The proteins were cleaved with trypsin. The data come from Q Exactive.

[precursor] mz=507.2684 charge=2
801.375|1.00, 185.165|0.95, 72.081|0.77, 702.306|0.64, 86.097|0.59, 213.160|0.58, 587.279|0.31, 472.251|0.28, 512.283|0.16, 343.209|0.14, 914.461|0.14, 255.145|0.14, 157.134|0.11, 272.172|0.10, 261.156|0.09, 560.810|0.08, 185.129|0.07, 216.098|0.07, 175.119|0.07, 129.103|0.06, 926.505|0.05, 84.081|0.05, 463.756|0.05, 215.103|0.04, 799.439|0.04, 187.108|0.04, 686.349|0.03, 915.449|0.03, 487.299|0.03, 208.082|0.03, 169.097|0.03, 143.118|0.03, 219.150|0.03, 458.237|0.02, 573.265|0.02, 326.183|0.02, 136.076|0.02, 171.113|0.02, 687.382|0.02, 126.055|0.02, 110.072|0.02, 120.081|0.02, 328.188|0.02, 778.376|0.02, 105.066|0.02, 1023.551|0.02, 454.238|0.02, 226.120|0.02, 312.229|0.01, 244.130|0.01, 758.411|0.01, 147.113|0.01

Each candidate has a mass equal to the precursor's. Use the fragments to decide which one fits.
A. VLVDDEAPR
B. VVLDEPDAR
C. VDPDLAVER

A: VLVDDEAPR.

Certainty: 0.99
Peak identities: 175.119 [y_1] | 272.172 [y_2] | 343.209 [y_3] | 472.251 [y_4] | 587.279 [y_5] | 702.306 [y_6] | 801.375 [y_7] | 914.461 [y_8] | 213.160 [b_2] | 312.229 [b_3] | 255.145 [y_2-NH3] | 326.183 [y_3-NH3] | 454.238 [y_4-H2O] | 185.165 [a_2] | 169.097 [internal AP] | 187.108 [internal VD-CO] | 215.103 [internal VD] | 328.188 [internal LVD] | 72.081 [Imm-V] | 86.097 [Imm-L/I]